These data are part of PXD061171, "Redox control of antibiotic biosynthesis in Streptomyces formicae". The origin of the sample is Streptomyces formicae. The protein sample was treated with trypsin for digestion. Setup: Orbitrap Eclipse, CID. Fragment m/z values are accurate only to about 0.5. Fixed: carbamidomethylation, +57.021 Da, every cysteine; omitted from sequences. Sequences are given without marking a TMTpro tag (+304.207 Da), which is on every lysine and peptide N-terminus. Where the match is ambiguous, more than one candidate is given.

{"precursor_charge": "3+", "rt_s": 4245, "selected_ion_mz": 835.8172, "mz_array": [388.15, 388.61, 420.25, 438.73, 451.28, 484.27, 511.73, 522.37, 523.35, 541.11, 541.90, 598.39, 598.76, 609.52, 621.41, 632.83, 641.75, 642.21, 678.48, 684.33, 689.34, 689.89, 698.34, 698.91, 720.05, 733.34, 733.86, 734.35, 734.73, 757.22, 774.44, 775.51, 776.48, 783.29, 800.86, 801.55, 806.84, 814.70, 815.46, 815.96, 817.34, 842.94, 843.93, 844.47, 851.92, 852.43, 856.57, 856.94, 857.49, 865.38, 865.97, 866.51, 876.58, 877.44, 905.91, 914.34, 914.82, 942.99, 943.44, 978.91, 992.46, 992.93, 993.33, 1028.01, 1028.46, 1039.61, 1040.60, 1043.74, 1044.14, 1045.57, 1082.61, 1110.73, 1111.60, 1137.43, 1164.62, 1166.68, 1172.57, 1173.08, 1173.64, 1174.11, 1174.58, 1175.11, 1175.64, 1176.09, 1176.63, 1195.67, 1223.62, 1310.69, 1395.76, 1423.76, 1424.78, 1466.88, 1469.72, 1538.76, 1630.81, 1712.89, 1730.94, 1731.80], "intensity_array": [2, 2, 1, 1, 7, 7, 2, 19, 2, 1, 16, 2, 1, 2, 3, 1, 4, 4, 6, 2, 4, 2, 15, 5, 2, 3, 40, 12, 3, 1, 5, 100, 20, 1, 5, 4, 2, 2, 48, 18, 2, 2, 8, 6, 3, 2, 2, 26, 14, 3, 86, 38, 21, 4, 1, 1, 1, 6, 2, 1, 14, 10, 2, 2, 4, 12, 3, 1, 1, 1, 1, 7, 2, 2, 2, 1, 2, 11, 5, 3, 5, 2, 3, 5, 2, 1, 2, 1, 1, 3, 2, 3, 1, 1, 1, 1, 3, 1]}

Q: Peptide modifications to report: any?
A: No, none to report.

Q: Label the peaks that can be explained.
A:
y1 +K	451.28
y2 +A	522.37
y3 +V	621.41
y4 +G	678.48
y5 +P	775.51
y6 +T	876.58
y7 +Y	1039.61
y8 +A	1110.73
y11 +LSL	1423.76
b3^2 +DKD	484.27
b4^2 +D	541.90
b7 +LSL	1395.76
b7^2	698.34
b8 +A	1466.88
b8^2	733.86
b9^2 +Y	815.46
b10 +T	1730.94
b10^2	865.97
b12^2 +PG	942.99
b13^2 +V	992.46
b14^2 +A	1028.01
b10-18^2	856.94
y2+i	523.35
y5+i	776.48
y6+i	877.44
y7+i	1040.60
y8+i	1111.60
y11+i	1424.78
b10+i	1731.80

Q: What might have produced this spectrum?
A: DKDDLSLAYTPGVAK
Posterior probability: 0.99

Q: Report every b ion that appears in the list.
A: b3, b4, b7, b8, b9, b10, b12, b13 and b14.

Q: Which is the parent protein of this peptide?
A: NAD-dependent malic enzyme (KY5_5403, A0A291QFD9), residues 11 to 25.

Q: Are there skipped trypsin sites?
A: Missed after K2; count 1.